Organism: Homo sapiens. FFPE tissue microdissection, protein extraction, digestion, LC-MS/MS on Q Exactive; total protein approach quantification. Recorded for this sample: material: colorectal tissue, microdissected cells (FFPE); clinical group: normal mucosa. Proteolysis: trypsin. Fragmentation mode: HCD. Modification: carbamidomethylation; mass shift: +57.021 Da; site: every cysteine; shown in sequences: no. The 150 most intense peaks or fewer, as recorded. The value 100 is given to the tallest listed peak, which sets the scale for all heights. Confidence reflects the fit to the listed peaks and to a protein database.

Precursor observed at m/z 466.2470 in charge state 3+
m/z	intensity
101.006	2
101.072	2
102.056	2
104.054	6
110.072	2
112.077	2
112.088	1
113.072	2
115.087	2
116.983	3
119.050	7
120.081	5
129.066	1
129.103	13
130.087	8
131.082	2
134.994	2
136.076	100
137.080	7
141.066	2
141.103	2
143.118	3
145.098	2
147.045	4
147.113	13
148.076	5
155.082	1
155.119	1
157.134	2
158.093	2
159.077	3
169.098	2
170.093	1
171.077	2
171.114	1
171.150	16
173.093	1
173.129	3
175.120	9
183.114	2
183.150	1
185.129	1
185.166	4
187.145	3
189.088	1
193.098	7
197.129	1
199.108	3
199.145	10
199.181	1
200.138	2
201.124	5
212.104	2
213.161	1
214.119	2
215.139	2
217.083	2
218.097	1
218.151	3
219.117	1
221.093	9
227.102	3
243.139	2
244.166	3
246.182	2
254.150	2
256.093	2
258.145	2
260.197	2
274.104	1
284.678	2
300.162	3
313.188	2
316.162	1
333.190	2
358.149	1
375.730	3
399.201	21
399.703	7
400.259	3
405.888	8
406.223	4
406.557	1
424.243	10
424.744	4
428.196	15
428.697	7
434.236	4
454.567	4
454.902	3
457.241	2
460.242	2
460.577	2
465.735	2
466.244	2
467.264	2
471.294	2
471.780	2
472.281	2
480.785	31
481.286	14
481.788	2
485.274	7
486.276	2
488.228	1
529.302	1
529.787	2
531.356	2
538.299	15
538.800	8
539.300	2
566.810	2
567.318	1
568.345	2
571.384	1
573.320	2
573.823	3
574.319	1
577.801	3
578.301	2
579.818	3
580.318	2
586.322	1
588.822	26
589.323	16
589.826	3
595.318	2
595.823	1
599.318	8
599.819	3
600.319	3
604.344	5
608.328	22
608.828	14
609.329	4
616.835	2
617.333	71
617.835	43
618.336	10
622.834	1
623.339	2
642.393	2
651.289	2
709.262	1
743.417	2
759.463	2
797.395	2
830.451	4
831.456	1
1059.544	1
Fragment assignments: 112.088 is immonium R-NH3 | 131.082 is int. GT-CO | 136.076 is immonium Y | 137.080 is immonium Y isotope | 141.066 is int. GT-H2O | 143.118 is int. GL-CO | 158.093 is y1-NH3 | 159.077 is int. GT | 171.077 is int. TS-H2O | 171.114 is int. GL | 173.129 is int. LS-CO | 175.120 is y1 | 183.114 is int. LS-H2O | 187.145 is int. LT-CO | 189.088 is int. TS | 193.098 is a2 | 197.129 is int. LT-H2O | 201.124 is int. LS | 215.139 is int. LT | 217.083 is int. TD | 221.093 is b2 | 256.093 is int. GTD-H2O | 274.104 is int. GTD | 316.162 is y3-NH3 | 333.190 is y3 | 424.243 is y8^2+ | 424.744 is y8^2+ isotope | 434.236 is y4 | 460.242 is precursor-H2O^3+ | 460.577 is precursor-H2O^3+ isotope | 466.244 is precursor^3+ | 471.780 is y9-H2O^2+ | 472.281 is y9-H2O^2+ isotope | 480.785 is y9^2+ | 481.286 is y9^2+ isotope | 481.788 is y9^2+ 2nd isotope | 529.787 is y10-NH3^2+ | 538.299 is y10^2+ | 538.800 is y10^2+ isotope | 539.300 is y10^2+ 2nd isotope | 579.818 is y11-H2O^2+ | 580.318 is y11-H2O^2+ isotope | 588.822 is y11^2+ | 589.323 is y11^2+ isotope | 589.826 is y11^2+ 2nd isotope | 604.344 is y6 | 608.328 is y12-H2O^2+ | 608.828 is y12-H2O^2+ isotope | 609.329 is y12-H2O^2+ 2nd isotope | 617.333 is y12^2+ | 617.835 is y12^2+ isotope | 618.336 is y12^2+ 2nd isotope | 743.417 is y7-NH3 | 830.451 is y8-NH3 | 831.456 is y8-NH3 isotope
Match: YGTDLSRGLTSAR - 0.99
Molecular formula: C58H97N19O21 | Precursor error: +6.1 ppm | Protein: Sodium/potassium-transporting ATPase subunit alpha-1 (ATP1A1, P05023) | Species: Homo sapiens | Neutral mass: 1395.719 Da | Order not shown by the fragments: S6-R7, G8-L9, S11-A12